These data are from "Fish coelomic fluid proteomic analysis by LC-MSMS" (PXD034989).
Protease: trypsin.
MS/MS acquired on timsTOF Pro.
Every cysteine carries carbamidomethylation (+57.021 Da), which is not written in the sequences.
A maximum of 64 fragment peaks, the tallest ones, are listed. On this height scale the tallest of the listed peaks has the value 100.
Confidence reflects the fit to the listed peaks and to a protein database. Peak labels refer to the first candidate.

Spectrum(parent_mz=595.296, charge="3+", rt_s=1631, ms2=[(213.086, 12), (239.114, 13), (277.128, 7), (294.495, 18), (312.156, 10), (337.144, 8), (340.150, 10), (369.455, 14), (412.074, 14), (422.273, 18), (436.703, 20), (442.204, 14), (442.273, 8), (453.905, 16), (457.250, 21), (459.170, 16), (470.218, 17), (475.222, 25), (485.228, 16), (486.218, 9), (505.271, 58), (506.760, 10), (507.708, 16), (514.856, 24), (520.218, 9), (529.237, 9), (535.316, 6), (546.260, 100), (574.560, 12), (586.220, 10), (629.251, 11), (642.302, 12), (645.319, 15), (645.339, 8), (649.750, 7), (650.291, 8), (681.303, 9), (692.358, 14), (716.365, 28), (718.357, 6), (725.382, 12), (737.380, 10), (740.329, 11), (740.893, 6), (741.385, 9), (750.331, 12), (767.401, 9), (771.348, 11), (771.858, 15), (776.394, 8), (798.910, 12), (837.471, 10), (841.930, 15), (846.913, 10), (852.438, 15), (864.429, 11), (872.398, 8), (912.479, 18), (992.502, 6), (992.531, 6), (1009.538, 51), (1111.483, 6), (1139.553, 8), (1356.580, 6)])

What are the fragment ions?
int KPPV: 422.273
b8++: 436.703
int DVED: 459.170
y4: 475.222
b9++: 485.228
y10++: 505.271
y5-NH3: 529.237
y5: 546.260
y6: 645.339
y7: 716.365
y14++: 740.893
y16++: 841.930
b8: 872.398
y9: 912.479
y10-NH3: 992.502
y10: 1009.538
b11: 1139.553

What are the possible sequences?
{"TSDVEDKPPVAVAGQDR": "very high"}

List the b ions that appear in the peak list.
b8, b9 and b11.